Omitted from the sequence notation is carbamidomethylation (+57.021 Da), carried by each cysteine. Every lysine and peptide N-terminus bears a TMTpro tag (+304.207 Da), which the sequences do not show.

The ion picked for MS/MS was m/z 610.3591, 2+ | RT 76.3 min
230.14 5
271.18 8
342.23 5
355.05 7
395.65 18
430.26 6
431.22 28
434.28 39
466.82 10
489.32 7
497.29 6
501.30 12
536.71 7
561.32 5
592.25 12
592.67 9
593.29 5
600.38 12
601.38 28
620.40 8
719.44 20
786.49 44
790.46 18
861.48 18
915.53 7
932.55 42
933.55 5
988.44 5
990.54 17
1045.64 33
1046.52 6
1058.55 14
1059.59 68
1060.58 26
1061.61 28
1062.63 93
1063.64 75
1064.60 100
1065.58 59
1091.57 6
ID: EWVAAALR [confident]
Elemental formula: C50[13C]7H91N13[15N]2O14
Precursor mass error: -0.7 ppm
Bond coverage: 7 of 7
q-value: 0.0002
Precursor neutral mass: 1218.704 Da
Explained peaks:
* 271.18 = y2-NH3
* 342.23 = y3-NH3
* 430.26 = y4
* 434.28 = b1
* 501.30 = y5
* 592.25 = a2
* 600.38 = y6
* 601.38 = p-H2O^2+
* 620.40 = b2
* 719.44 = b3
* 786.49 = y7
* 790.46 = b4
* 861.48 = b5
* 915.53 = b6-NH3
* 932.55 = b6
* 933.55 = b6 iso1
* 1045.64 = b7
* 1046.52 = b7 iso1

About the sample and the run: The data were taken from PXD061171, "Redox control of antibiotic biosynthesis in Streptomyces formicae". The sample was taken from Streptomyces formicae. The sample: material: whole-cell biomass; medium: SFM agar; time: 5 days growth. The proteins were cleaved with trypsin. Peptides were fragmented with CID and the spectra were recorded on Orbitrap Eclipse. MS2 resolution: low (0.5 m/z tolerance).